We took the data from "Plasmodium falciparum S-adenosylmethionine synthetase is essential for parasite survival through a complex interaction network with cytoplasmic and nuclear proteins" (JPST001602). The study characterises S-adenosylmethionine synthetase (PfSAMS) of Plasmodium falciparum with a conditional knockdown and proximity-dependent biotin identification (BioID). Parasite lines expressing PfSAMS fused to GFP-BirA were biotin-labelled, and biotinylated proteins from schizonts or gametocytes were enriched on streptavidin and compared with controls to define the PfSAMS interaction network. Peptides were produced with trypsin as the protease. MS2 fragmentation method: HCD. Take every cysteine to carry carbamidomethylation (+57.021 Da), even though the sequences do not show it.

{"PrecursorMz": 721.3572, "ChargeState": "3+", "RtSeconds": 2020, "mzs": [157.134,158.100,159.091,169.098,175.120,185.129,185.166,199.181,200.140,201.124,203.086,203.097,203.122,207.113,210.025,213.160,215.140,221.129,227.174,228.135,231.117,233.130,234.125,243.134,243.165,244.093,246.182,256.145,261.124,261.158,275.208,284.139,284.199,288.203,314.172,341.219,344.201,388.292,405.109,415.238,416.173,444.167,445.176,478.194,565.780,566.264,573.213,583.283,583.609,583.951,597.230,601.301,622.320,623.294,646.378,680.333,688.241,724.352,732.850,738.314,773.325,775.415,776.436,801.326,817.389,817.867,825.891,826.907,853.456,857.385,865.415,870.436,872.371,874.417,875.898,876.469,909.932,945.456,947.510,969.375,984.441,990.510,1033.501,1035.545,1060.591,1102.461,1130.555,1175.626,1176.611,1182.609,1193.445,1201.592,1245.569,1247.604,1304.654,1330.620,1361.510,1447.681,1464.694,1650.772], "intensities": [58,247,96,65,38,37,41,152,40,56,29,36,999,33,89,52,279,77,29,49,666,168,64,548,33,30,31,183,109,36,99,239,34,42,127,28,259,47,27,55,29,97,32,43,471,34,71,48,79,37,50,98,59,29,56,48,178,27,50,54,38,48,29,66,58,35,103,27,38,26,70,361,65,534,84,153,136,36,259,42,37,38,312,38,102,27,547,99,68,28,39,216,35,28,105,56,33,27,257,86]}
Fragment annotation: 275.208 [y2+], 388.292 [y3+], 646.378 [y5+], 775.415 [y6+], 876.469 [y7+], 947.510 [y8+], 1060.591 [y9+], 1175.626 [y10+], 1304.654 [y11+], 1464.694 [y12+], 732.850 [y12++], 1650.772 [y13+], 825.891 [y13++], 874.417 [y14++], 909.932 [y15++], 231.117 [b2+], 344.201 [b3+], 415.238 [b4+], 1102.461 [b9+], 865.415 [y14-H2O++], 203.122 [a2+], 284.199 [internal VLA], 405.109 [internal CED], 573.213 [internal PWCE], 688.241 [internal PWCED], 801.326 [internal PWCEDI], 159.091 [Imm-W]
Leading candidate: MVLAPWCEDIATEEEIKK, 0.99
Modified residues: only the fixed ones; Theoretical neutral mass: 2161.0435 Da; Bonds covered: 14 of 17; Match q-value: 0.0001; Measured neutral mass: 2161.050 Da; Residues the ladder does not order: M1-V2